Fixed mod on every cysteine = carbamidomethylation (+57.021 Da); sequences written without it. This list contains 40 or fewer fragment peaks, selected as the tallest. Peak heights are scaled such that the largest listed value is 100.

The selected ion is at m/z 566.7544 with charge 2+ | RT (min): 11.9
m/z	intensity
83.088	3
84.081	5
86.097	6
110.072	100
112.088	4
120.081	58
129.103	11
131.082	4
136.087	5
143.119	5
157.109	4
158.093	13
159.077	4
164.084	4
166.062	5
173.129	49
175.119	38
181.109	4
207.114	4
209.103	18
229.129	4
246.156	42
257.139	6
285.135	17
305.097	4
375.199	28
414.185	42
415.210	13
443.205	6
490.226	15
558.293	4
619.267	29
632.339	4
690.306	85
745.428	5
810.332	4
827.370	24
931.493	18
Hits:
1. ASFHAEDEAR (prob. 99%)
Modified residues: none; Molecular formula: C47H69N15O18; Calculated monoisotopic mass: 1131.4945 Da; Mass error: -0.2 ppm; Intensity explained: 81%; Bond coverage: 8 of 9; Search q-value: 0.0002; Neutral mass: 1131.494 Da
Interpreted peaks: 110.072: Imm-H, 112.088: Imm-R-NH3, 120.081: Imm-F, 131.082: a2, 157.109: y1-H2O, 158.093: y1-NH3, 159.077: b2, 175.119: y1, 181.109: internal HA-CO, 209.103: internal HA, 229.129: y2-NH3, 246.156: y2, 257.139: internal FH-CO, 285.135: internal FH, 375.199: y3, 414.185: y7^2, 415.210: a4, 443.205: b4, 490.226: y4, 619.267: y5, 690.306: y6, 810.332: y7-NH3, 827.370: y7

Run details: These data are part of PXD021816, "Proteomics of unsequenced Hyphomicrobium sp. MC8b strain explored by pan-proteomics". The biological source of the sample is Hyphomicrobium sp. MC8b. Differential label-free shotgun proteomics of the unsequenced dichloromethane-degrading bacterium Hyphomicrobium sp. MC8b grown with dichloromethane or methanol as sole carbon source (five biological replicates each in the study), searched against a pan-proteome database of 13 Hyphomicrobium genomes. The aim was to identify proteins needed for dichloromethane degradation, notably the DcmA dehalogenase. The sample: strain: MC8b; material: cells; medium: mineral minimal medium; time: exponential phase; genome: PRJEB40967. Protease: trypsin. Instrument = Q Exactive HF.